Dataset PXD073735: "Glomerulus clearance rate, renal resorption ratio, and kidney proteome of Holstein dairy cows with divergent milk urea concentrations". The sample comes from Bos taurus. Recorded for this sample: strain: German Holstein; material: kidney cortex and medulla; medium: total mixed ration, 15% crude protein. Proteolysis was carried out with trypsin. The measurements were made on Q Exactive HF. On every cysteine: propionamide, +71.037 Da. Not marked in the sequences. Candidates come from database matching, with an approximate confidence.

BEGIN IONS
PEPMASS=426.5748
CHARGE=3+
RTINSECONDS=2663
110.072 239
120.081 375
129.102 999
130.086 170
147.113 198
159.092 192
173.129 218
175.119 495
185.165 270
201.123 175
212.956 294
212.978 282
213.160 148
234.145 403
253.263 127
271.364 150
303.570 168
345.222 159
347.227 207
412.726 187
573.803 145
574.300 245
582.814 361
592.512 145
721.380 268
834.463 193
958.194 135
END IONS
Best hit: LSDKLSTWISK - 0.99
Mods: none | Elemental formula: C58H96N14O18 | Precursor mass error: -0.1 ppm | Explained intensity: 54% | Protein: Sodium-coupled monocarboxylate transporter 2 (SLC5A12, A7MBD8) | Residues: 372-382 | Observed mass: 1276.703 Da | Residues the ladder does not order: D3-K4, S6-W8
Peaks accounted for: y1-H2O at 129.10 | y1-NH3 at 130.09 | y1 at 147.11 | immonium W at 159.09 | a2 at 173.13 | b2 at 201.12 | y2 at 234.15 | y3 at 347.23 | y10-H2O^2 at 573.80 | y10-NH3^2 at 574.30 | y10^2 at 582.81 | y6 at 721.38 | y7 at 834.46